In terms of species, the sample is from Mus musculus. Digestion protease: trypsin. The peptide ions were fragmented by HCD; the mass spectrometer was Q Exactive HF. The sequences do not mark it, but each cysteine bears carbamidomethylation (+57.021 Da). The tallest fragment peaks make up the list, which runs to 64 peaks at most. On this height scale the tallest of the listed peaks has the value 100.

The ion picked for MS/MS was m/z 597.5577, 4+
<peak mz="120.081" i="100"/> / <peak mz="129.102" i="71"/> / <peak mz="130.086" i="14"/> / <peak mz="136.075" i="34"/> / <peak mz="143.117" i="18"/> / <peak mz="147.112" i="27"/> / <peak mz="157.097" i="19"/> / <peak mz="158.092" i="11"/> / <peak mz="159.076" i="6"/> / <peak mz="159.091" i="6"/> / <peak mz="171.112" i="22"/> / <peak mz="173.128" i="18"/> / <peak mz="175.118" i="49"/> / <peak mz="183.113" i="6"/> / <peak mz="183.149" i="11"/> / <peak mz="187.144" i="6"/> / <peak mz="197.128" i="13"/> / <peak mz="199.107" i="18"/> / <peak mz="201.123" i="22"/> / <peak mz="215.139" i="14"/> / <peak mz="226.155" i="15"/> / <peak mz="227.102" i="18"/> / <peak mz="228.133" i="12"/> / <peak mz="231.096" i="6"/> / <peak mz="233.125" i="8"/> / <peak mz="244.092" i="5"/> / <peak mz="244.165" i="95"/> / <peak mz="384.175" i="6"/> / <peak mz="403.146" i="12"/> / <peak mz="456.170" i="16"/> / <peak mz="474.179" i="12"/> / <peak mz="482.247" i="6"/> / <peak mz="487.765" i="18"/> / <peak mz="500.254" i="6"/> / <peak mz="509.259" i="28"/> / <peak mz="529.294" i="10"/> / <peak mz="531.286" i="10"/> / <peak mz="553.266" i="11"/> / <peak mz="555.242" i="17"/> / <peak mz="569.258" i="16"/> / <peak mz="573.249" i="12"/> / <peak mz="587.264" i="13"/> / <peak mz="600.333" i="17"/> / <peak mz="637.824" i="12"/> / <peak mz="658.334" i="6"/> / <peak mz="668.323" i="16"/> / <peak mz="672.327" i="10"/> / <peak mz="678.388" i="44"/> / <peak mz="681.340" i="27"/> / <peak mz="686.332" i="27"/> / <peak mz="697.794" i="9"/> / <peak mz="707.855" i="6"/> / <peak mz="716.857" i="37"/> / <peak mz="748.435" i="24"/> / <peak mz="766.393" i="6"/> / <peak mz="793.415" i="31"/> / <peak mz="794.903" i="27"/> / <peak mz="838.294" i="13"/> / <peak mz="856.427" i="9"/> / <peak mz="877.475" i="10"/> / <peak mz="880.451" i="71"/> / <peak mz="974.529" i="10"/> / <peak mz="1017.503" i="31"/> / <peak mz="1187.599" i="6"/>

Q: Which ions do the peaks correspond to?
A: 175.118 (y1 +R), 678.388 (y6), 793.415 (y7 +N[+0.9840]), 880.451 (y8 +S), 1017.503 (y9 +H), 509.259 (y9^2), 1187.599 (y11 +GL), 637.824 (y12^2 +S), 681.340 (y13^2 +S), 716.857 (y14^2 +A), 766.393 (y15^2 +V), 794.903 (y16^2 +G), 215.139 (b2 +IT), 587.264 (b6), 686.332 (b7 +V), 856.427 (b9 +IG), 158.092 (y1-NH3), 500.254 (y9-H2O^2), 672.327 (y13-H2O^2), 707.855 (y14-H2O^2), 197.128 (b2-H2O), 569.258 (b6-H2O), 668.323 (b7-H2O), 187.144 (a2), 658.334 (a7), 129.102 (GV-CO internal), 143.117 (AV-CO internal), 157.097 (GV internal), 159.076 (AS internal), 171.112 (AV internal), 173.128 (SL-CO internal), 183.113 (SL-H2O internal), 201.123 (SL internal), 228.133 (GVA internal), 231.096 (TE internal), 244.092 (GDA internal), 403.146 (TEGD internal), 120.081 (imm(F))

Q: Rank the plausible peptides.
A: ITEGDAVIGVASSGLHSN[+0.9840]GFSLVR
P(correct): 99%

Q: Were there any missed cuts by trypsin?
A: No missed cleavages.